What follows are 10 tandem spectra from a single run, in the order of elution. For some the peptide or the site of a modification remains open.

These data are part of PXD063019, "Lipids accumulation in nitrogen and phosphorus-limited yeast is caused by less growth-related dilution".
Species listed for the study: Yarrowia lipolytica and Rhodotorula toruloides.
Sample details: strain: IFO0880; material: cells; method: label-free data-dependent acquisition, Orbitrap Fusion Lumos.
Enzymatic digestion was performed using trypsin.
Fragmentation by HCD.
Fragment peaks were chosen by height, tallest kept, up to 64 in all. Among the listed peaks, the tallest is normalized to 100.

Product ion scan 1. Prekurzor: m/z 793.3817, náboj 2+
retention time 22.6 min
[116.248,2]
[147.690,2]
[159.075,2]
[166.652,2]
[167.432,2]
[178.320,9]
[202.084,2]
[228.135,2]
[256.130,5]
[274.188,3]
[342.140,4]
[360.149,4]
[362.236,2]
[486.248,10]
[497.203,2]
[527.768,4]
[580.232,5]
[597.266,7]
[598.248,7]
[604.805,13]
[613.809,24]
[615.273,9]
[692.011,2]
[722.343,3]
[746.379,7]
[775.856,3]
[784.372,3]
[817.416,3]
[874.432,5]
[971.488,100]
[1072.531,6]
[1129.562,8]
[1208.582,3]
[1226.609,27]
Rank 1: ASSNPGTPGAGASQEVR
Assignment confidence: 99%
Mods: none
Precursor error: -0.2 ppm
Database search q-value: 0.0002
Protein match: Mediator of RNA polymerase II transcription subunit 18 (AAT19DRAFT_11291, A0A2S9ZXS3)
Species: Rhodotorula toruloides
Fragment annotation:
[116.248,2] "unknown"
[147.690,2] "unknown"
[159.075,2] "b2"
[166.652,2] "unknown"
[167.432,2] "unknown"
[178.320,9] "unknown"
[202.084,2] "unknown"
[228.135,2] "unknown"
[256.130,5] "int. PGT"
[274.188,3] "y2"
[342.140,4] "b4-H2O"
[360.149,4] "b4"
[362.236,2] "unknown"
[486.248,10] "y10++"
[497.203,2] "b6-NH3"
[527.768,4] "y11-H2O++"
[580.232,5] "unknown"
[597.266,7] "b7-H2O"
[598.248,7] "b7-NH3"
[604.805,13] "y13-H2O++"
[613.809,24] "y13++"
[615.273,9] "b7"
[692.011,2] "unknown"
[722.343,3] "unknown"
[746.379,7] "y7"
[775.856,3] "unknown"
[784.372,3] "prec-H2O++"
[817.416,3] "y8"
[874.432,5] "y9"
[971.488,100] "y10"
[1072.531,6] "y11"
[1129.562,8] "y12"
[1208.582,3] "unknown"
[1226.609,27] "y13"

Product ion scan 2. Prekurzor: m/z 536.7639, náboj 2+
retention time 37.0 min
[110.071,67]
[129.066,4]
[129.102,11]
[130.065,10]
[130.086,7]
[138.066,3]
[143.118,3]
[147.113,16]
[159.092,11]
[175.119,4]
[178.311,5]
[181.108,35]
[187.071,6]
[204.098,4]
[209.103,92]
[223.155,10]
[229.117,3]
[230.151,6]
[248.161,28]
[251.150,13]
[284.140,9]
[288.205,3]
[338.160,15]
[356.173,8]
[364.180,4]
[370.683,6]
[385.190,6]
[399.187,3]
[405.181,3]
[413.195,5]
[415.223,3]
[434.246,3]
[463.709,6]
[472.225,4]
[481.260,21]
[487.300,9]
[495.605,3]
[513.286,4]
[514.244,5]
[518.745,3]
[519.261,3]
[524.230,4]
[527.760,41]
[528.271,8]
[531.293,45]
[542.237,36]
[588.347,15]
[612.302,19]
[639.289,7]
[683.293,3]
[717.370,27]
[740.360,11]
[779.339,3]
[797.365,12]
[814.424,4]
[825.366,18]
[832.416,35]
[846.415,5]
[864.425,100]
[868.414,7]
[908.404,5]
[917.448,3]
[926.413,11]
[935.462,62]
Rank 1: HAFGEPWTK
Assignment confidence: 99%
Mods: none
Precursor error: -0.5 ppm
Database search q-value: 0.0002
Fragment annotation:
[110.071,67] "imm H"
[129.066,4] "unknown"
[129.102,11] "y1-H2O"
[130.065,10] "unknown"
[130.086,7] "y1-NH3"
[138.066,3] "unknown"
[143.118,3] "unknown"
[147.113,16] "y1"
[159.092,11] "imm W"
[175.119,4] "unknown"
[178.311,5] "unknown"
[181.108,35] "a2"
[187.071,6] "int. GE"
[204.098,4] "unknown"
[209.103,92] "b2"
[223.155,10] "unknown"
[229.117,3] "unknown"
[230.151,6] "y2-H2O"
[248.161,28] "y2"
[251.150,13] "unknown"
[284.140,9] "int. PW"
[288.205,3] "unknown"
[338.160,15] "b3-H2O"
[356.173,8] "b3"
[364.180,4] "unknown"
[370.683,6] "unknown"
[385.190,6] "int. PWT"
[399.187,3] "unknown"
[405.181,3] "unknown"
[413.195,5] "b4"
[415.223,3] "unknown"
[434.246,3] "unknown"
[463.709,6] "b8++"
[472.225,4] "unknown"
[481.260,21] "unknown"
[487.300,9] "unknown"
[495.605,3] "unknown"
[513.286,4] "y4-H2O"
[514.244,5] "a5"
[518.745,3] "unknown"
[519.261,3] "unknown"
[524.230,4] "b5-H2O"
[527.760,41] "prec-H2O++"
[528.271,8] "unknown"
[531.293,45] "y4"
[542.237,36] "b5"
[588.347,15] "unknown"
[612.302,19] "unknown"
[639.289,7] "b6"
[683.293,3] "unknown"
[717.370,27] "unknown"
[740.360,11] "unknown"
[779.339,3] "unknown"
[797.365,12] "unknown"
[814.424,4] "unknown"
[825.366,18] "b7"
[832.416,35] "unknown"
[846.415,5] "y7-H2O"
[864.425,100] "y7"
[868.414,7] "unknown"
[908.404,5] "b8-H2O"
[917.448,3] "y8-H2O"
[926.413,11] "b8"
[935.462,62] "y8"

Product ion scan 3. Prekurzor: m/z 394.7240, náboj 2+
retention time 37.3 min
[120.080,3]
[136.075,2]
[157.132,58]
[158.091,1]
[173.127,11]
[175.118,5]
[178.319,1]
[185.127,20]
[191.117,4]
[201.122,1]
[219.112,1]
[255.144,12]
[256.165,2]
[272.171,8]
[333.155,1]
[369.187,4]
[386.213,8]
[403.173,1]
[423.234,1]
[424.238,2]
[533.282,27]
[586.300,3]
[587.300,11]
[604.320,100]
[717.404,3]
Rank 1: ALAFNPR
Assignment confidence: 99%
Mods: none
Precursor error: -0.8 ppm
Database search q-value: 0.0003
Fragment annotation:
[120.080,3] "imm F"
[136.075,2] "unknown"
[157.132,58] "a2"
[158.091,1] "y1-NH3"
[173.127,11] "unknown"
[175.118,5] "y1"
[178.319,1] "unknown"
[185.127,20] "b2"
[191.117,4] "int. AF-CO"
[201.122,1] "unknown"
[219.112,1] "int. AF"
[255.144,12] "y2-NH3"
[256.165,2] "b3"
[272.171,8] "y2"
[333.155,1] "int. AFN"
[369.187,4] "y3-NH3"
[386.213,8] "y3"
[403.173,1] "unknown"
[423.234,1] "unknown"
[424.238,2] "unknown"
[533.282,27] "y4"
[586.300,3] "unknown"
[587.300,11] "unknown"
[604.320,100] "y5"
[717.404,3] "y6"

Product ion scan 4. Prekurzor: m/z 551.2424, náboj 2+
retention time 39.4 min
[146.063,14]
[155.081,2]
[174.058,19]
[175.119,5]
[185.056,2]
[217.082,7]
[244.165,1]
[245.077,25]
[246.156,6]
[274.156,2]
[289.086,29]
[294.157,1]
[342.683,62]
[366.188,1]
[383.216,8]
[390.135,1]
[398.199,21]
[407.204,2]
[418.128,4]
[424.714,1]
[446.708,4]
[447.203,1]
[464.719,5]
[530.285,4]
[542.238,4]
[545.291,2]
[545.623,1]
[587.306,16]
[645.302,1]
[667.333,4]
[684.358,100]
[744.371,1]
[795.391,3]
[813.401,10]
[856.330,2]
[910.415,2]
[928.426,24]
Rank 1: [Acetyl]-MDEPGFHAR
Assignment confidence: 99%
Mods: acetylation on the N-terminus
Precursor error: -0.6 ppm
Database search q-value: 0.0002
Fragment annotation:
[146.063,14] "a1"
[155.081,2] "int. PG"
[174.058,19] "b1"
[175.119,5] "y1"
[185.056,2] "unknown"
[217.082,7] "int. DE-CO"
[244.165,1] "unknown"
[245.077,25] "int. DE"
[246.156,6] "y2"
[274.156,2] "unknown"
[289.086,29] "b2"
[294.157,1] "y5++"
[342.683,62] "y6++"
[366.188,1] "y3-NH3"
[383.216,8] "y3"
[390.135,1] "a3"
[398.199,21] "y7-H2O++"
[407.204,2] "y7++"
[418.128,4] "b3"
[424.714,1] "unknown"
[446.708,4] "unknown"
[447.203,1] "unknown"
[464.719,5] "y8++"
[530.285,4] "y4"
[542.238,4] "prec-H2O++"
[545.291,2] "unknown"
[545.623,1] "unknown"
[587.306,16] "y5"
[645.302,1] "unknown"
[667.333,4] "y6-NH3"
[684.358,100] "y6"
[744.371,1] "unknown"
[795.391,3] "y7-H2O"
[813.401,10] "y7"
[856.330,2] "b7"
[910.415,2] "y8-H2O"
[928.426,24] "y8"

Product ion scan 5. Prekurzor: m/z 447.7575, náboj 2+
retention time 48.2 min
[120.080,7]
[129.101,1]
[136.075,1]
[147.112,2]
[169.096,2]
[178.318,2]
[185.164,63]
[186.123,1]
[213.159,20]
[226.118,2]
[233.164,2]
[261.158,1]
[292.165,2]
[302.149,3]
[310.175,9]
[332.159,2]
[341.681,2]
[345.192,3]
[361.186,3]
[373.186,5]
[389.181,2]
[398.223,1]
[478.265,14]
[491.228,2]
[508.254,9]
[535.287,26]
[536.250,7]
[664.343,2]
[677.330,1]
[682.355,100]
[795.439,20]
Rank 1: VLFGPAYK
Assignment confidence: 90%
Next best: VIFGPAYK (confidence 5%)
The I/L forms fit the peaks equally well.
Mods: none
Precursor error: -0.7 ppm
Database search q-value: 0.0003
Fragment annotation (first sequence):
[120.080,7] "imm F"
[129.101,1] "y1-H2O"
[136.075,1] "imm Y"
[147.112,2] "y1"
[169.096,2] "int. PA"
[178.318,2] "unknown"
[185.164,63] "a2"
[186.123,1] "unknown"
[213.159,20] "b2"
[226.118,2] "int. GPA"
[233.164,2] "int. LF-CO"
[261.158,1] "int. LF"
[292.165,2] "y2-H2O"
[302.149,3] "int. FGP"
[310.175,9] "y2"
[332.159,2] "int. PAY"
[341.681,2] "y6++"
[345.192,3] "unknown"
[361.186,3] "unknown"
[373.186,5] "int. FGPA"
[389.181,2] "int. GPAY"
[398.223,1] "y7++"
[478.265,14] "y4"
[491.228,2] "unknown"
[508.254,9] "unknown"
[535.287,26] "y5"
[536.250,7] "unknown"
[664.343,2] "unknown"
[677.330,1] "unknown"
[682.355,100] "y6"
[795.439,20] "y7"

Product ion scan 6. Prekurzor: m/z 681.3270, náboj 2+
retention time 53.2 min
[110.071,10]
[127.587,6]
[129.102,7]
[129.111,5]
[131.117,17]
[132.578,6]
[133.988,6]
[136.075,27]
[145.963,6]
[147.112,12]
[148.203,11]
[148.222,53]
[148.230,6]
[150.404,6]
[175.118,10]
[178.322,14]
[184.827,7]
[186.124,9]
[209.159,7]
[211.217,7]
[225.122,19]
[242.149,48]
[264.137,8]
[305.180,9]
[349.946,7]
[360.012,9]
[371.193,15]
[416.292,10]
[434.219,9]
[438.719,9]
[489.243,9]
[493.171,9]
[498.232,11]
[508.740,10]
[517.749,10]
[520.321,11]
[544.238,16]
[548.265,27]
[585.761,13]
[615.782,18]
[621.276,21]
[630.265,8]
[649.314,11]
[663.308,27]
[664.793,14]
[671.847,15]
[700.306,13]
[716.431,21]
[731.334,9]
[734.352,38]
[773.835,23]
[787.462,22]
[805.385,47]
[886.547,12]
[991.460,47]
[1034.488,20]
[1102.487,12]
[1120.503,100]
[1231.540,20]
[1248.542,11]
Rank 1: LQEWAWNETGK
Assignment confidence: 99%
Mods: none
Precursor error: -1.3 ppm
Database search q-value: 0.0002
Fragment annotation:
[110.071,10] "unknown"
[127.587,6] "unknown"
[129.102,7] "y1-H2O"
[129.111,5] "unknown"
[131.117,17] "unknown"
[132.578,6] "unknown"
[133.988,6] "unknown"
[136.075,27] "unknown"
[145.963,6] "unknown"
[147.112,12] "y1"
[148.203,11] "unknown"
[148.222,53] "unknown"
[148.230,6] "unknown"
[150.404,6] "unknown"
[175.118,10] "unknown"
[178.322,14] "unknown"
[184.827,7] "unknown"
[186.124,9] "y2-H2O"
[209.159,7] "unknown"
[211.217,7] "unknown"
[225.122,19] "b2-NH3"
[242.149,48] "b2"
[264.137,8] "unknown"
[305.180,9] "y3"
[349.946,7] "unknown"
[360.012,9] "unknown"
[371.193,15] "b3"
[416.292,10] "unknown"
[434.219,9] "y4"
[438.719,9] "unknown"
[489.243,9] "unknown"
[493.171,9] "unknown"
[498.232,11] "unknown"
[508.740,10] "unknown"
[517.749,10] "unknown"
[520.321,11] "unknown"
[544.238,16] "unknown"
[548.265,27] "y5"
[585.761,13] "unknown"
[615.782,18] "y10-H2O++"
[621.276,21] "unknown"
[630.265,8] "unknown"
[649.314,11] "unknown"
[663.308,27] "unknown"
[664.793,14] "unknown"
[671.847,15] "unknown"
[700.306,13] "unknown"
[716.431,21] "unknown"
[731.334,9] "unknown"
[734.352,38] "y6"
[773.835,23] "unknown"
[787.462,22] "unknown"
[805.385,47] "y7"
[886.547,12] "unknown"
[991.460,47] "y8"
[1034.488,20] "unknown"
[1102.487,12] "y9-H2O"
[1120.503,100] "y9"
[1231.540,20] "y10-NH3"
[1248.542,11] "y10"

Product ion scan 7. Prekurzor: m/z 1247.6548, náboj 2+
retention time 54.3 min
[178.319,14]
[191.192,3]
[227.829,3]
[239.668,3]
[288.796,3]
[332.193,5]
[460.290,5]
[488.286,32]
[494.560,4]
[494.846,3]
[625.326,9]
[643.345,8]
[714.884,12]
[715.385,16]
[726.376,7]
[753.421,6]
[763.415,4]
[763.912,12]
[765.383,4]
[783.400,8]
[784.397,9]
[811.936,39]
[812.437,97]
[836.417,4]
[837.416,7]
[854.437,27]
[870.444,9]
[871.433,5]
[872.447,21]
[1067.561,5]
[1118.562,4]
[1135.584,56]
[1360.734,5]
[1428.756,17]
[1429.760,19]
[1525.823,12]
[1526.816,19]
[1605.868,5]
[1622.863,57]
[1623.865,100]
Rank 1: TNLTAAATGAPPPPVPPAPAANANGGAK
Assignment confidence: 90%
Mods: none
Precursor error: -1.0 ppm
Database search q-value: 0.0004
Protein match: Regulator of Vps4 activity in the MVB pathway-domain containing protein (FGENESH: predicted gene_1.673, A0A0K3C885)
Species: Rhodotorula toruloides
Fragment annotation:
[178.319,14] "unknown"
[191.192,3] "unknown"
[227.829,3] "unknown"
[239.668,3] "unknown"
[288.796,3] "unknown"
[332.193,5] "y4"
[460.290,5] "unknown"
[488.286,32] "int. PPPPV"
[494.560,4] "unknown"
[494.846,3] "unknown"
[625.326,9] "b7-H2O"
[643.345,8] "b7"
[714.884,12] "y16++"
[715.385,16] "y16++ isotope"
[726.376,7] "b8-H2O"
[753.421,6] "unknown"
[763.415,4] "y17++"
[763.912,12] "unknown"
[765.383,4] "unknown"
[783.400,8] "b9-H2O"
[784.397,9] "unknown"
[811.936,39] "y18++"
[812.437,97] "unknown"
[836.417,4] "unknown"
[837.416,7] "unknown"
[854.437,27] "b10-H2O"
[870.444,9] "y10"
[871.433,5] "unknown"
[872.447,21] "b10"
[1067.561,5] "unknown"
[1118.562,4] "y13-NH3"
[1135.584,56] "y13"
[1360.734,5] "unknown"
[1428.756,17] "y16"
[1429.760,19] "y16 isotope"
[1525.823,12] "y17"
[1526.816,19] "y17 isotope"
[1605.868,5] "unknown"
[1622.863,57] "y18"
[1623.865,100] "y18 isotope"

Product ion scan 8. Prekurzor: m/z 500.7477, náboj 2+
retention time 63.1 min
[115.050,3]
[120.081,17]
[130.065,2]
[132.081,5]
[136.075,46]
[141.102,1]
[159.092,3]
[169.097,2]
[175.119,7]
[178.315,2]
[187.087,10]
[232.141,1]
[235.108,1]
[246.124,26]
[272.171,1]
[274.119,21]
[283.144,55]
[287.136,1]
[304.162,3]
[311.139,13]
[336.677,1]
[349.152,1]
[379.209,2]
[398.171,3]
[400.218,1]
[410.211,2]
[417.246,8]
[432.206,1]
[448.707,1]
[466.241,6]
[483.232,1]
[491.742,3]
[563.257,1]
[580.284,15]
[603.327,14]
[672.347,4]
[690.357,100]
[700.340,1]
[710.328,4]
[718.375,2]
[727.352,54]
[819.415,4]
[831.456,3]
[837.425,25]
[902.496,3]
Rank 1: YFSWLER
Assignment confidence: 99%
Mods: none
Precursor error: -0.6 ppm
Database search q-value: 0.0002
Fragment annotation:
[115.050,3] "unknown"
[120.081,17] "imm F"
[130.065,2] "unknown"
[132.081,5] "unknown"
[136.075,46] "imm Y"
[141.102,1] "unknown"
[159.092,3] "imm W"
[169.097,2] "unknown"
[175.119,7] "y1"
[178.315,2] "unknown"
[187.087,10] "unknown"
[232.141,1] "unknown"
[235.108,1] "int. FS"
[246.124,26] "int. SW-CO"
[272.171,1] "unknown"
[274.119,21] "int. SW"
[283.144,55] "a2"
[287.136,1] "y2-NH3"
[304.162,3] "y2"
[311.139,13] "b2"
[336.677,1] "y5-H2O++"
[349.152,1] "unknown"
[379.209,2] "unknown"
[398.171,3] "b3"
[400.218,1] "y3-NH3"
[410.211,2] "y6-H2O++"
[417.246,8] "y3"
[432.206,1] "unknown"
[448.707,1] "unknown"
[466.241,6] "unknown"
[483.232,1] "unknown"
[491.742,3] "prec-H2O++"
[563.257,1] "unknown"
[580.284,15] "unknown"
[603.327,14] "y4"
[672.347,4] "y5-H2O"
[690.357,100] "y5"
[700.340,1] "unknown"
[710.328,4] "unknown"
[718.375,2] "unknown"
[727.352,54] "unknown"
[819.415,4] "y6-H2O"
[831.456,3] "unknown"
[837.425,25] "y6"
[902.496,3] "unknown"

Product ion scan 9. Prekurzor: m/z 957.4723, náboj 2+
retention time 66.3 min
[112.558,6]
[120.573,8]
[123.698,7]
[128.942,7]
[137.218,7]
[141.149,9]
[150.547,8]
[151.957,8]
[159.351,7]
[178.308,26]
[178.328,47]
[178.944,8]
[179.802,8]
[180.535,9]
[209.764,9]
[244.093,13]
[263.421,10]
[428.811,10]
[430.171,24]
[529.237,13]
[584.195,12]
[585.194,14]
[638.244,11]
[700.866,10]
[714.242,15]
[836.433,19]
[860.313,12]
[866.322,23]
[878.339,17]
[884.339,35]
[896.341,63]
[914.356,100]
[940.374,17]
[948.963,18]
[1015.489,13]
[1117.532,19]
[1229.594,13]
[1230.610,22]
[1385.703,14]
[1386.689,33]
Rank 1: NEWVGVLTGKGYDFGGSK
Assignment confidence: 90%
Mods: none
Precursor error: -1.0 ppm
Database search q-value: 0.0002
Fragment annotation:
[112.558,6] "unknown"
[120.573,8] "unknown"
[123.698,7] "unknown"
[128.942,7] "unknown"
[137.218,7] "unknown"
[141.149,9] "unknown"
[150.547,8] "unknown"
[151.957,8] "unknown"
[159.351,7] "unknown"
[178.308,26] "unknown"
[178.328,47] "unknown"
[178.944,8] "unknown"
[179.802,8] "unknown"
[180.535,9] "unknown"
[209.764,9] "unknown"
[244.093,13] "b2"
[263.421,10] "unknown"
[428.811,10] "unknown"
[430.171,24] "b3"
[529.237,13] "b4"
[584.195,12] "unknown"
[585.194,14] "unknown"
[638.244,11] "unknown"
[700.866,10] "unknown"
[714.242,15] "unknown"
[836.433,19] "unknown"
[860.313,12] "unknown"
[866.322,23] "unknown"
[878.339,17] "unknown"
[884.339,35] "unknown"
[896.341,63] "unknown"
[914.356,100] "unknown"
[940.374,17] "unknown"
[948.963,18] "prec-NH3++"
[1015.489,13] "y10"
[1117.532,19] "unknown"
[1229.594,13] "y12"
[1230.610,22] "unknown"
[1385.703,14] "y14"
[1386.689,33] "unknown"

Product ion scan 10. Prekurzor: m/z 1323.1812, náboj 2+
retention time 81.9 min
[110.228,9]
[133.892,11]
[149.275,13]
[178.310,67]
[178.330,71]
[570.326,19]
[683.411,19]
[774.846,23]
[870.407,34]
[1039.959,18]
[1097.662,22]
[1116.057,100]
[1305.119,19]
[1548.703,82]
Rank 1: TLLSPPYLVLPPSANPDPTDASSHR
Assignment confidence: 60%
Fragment annotation:
[110.228,9] "unknown"
[133.892,11] "unknown"
[149.275,13] "unknown"
[178.310,67] "unknown"
[178.330,71] "unknown"
[570.326,19] "int. PPYLV"
[683.411,19] "int. PPYLVL"
[774.846,23] "unknown"
[870.407,34] "y8"
[1039.959,18] "unknown"
[1097.662,22] "b10"
[1116.057,100] "y21++"
[1305.119,19] "unknown"
[1548.703,82] "y15"